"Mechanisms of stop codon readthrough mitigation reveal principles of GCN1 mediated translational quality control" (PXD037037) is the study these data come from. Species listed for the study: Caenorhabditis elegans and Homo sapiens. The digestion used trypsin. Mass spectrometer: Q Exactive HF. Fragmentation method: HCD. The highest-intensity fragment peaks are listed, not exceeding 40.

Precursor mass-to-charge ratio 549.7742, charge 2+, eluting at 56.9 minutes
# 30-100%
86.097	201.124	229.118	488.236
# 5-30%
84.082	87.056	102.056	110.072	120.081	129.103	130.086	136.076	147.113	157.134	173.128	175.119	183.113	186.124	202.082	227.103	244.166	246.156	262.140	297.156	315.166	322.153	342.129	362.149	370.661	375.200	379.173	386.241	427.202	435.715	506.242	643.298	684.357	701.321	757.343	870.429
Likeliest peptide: DILNHMEAR
Estimated probability: 99%
Modified residues: none
Molecular formula: C45H75N15O15S
Calculated mass: 1097.5288 Da
Mass error: +4.6 ppm
Matched intensity: 67%
Backbone bonds with an ion: 7 of 8
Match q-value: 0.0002
From protein: Arrestin C-terminal-like domain-containing protein (arrd-25, Q17624)
Protein positions: 210-218
Organism: Caenorhabditis elegans
Neutral mass: 1097.534 Da
Order not fixed by the main ion series: D1-I2
Annotation:
86.10: imm L/I
87.06: imm N
102.06: imm E
110.07: imm H
175.12: y1
201.12: a2
229.12: b2
246.16: y2
297.16: b5^2
322.15: y5^2
370.66: y6-NH3^2
375.20: y3
379.17: y6^2
427.20: b7^2
435.72: y7^2
488.24: y4-H2O
506.24: y4
643.30: y5
757.34: y6
870.43: y7